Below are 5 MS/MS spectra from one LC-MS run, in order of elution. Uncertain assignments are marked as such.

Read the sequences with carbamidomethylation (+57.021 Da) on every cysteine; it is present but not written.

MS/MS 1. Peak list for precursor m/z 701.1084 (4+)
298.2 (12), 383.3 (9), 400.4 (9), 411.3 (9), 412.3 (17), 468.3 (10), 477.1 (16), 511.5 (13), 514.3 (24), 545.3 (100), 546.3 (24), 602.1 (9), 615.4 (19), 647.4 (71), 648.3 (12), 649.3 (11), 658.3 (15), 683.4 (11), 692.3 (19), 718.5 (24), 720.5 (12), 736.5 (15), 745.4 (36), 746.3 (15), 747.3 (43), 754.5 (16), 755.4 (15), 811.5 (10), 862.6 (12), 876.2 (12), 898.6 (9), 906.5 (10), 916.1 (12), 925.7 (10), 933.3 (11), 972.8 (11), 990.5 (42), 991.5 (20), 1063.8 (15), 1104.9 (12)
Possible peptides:
1. RHPASETIEPDVPDSAQLLSLPDSAR (prob. 90%)
Modifications: none; Share of listed intensity explained: 29%; Bonds covered: 6 of 25
Peak assignments: 511.5 b9++; 545.3 y5; 546.3 y5 13C; 658.3 y6; 745.4 y7; 746.3 y7 13C; 916.1 b17++; 972.8 b18++

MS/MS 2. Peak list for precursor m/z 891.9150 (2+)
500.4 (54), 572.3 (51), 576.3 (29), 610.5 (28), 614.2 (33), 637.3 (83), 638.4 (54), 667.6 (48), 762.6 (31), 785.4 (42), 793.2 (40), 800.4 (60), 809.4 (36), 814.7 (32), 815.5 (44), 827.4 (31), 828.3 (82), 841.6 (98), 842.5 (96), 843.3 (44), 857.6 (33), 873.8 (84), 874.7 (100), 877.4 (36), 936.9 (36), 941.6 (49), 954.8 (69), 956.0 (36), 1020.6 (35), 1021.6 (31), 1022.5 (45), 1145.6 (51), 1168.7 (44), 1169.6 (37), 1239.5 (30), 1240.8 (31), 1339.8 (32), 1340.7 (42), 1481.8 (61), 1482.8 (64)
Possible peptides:
1. LTTQVADAM[Oxidation]MACLDAR (prob. 30%)
2. LTTQVADAMM[Oxidation]ACLDAR (prob. 20%)
Peak assignments, taking the likeliest candidate: 576.3 y10-H2O++; 614.2 b6; 800.4 b8; 1240.8 y11; 1339.8 y12

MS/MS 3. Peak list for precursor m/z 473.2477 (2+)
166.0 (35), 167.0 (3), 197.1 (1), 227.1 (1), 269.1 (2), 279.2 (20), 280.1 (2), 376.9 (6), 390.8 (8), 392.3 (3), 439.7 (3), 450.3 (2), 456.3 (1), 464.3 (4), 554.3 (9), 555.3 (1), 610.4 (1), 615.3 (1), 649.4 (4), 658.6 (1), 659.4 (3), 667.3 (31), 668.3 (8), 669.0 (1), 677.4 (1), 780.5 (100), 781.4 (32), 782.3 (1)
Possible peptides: unknown

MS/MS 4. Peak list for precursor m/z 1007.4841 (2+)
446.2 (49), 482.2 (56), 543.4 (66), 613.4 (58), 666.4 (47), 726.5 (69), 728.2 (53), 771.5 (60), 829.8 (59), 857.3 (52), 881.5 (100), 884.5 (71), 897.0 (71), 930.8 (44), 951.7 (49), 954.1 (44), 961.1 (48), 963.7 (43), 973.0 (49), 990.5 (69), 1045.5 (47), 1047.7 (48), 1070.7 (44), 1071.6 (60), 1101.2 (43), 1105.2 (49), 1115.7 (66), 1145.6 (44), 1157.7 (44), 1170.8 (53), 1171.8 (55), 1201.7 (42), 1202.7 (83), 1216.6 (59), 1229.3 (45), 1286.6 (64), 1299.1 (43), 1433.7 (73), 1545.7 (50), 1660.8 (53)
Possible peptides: unknown

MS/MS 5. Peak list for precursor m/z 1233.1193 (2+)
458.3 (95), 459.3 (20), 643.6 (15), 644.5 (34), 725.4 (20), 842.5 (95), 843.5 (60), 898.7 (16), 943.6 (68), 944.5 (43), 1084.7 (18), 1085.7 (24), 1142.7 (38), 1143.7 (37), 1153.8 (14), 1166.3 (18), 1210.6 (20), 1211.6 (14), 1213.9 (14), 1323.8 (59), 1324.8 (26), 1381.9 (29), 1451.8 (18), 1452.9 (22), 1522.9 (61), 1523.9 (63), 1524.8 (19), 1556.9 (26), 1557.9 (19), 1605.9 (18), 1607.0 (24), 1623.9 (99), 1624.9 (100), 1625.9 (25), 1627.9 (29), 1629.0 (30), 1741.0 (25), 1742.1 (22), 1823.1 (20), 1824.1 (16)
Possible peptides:
1. DDTM[Oxidation]PFSVDGEIVTVTTGRPRR (prob. 30%)
Peak assignments: 725.4 y6-NH3; 1142.7 y10; 1210.6 b11; 1211.6 b11 13C; 1323.8 b12; 1324.8 b12 13C; 1523.9 b14; 1524.8 b14 13C; 1556.9 y14; 1557.9 y14 13C

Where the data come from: The sample was prepared from Cutibacterium granulosum DSM 20700. Digestion was done with trypsin. Fragmentation: CID; instrument: Orbitrap Fusion Lumos. Fragments were measured at unit resolution, so match them within 0.5 m/z.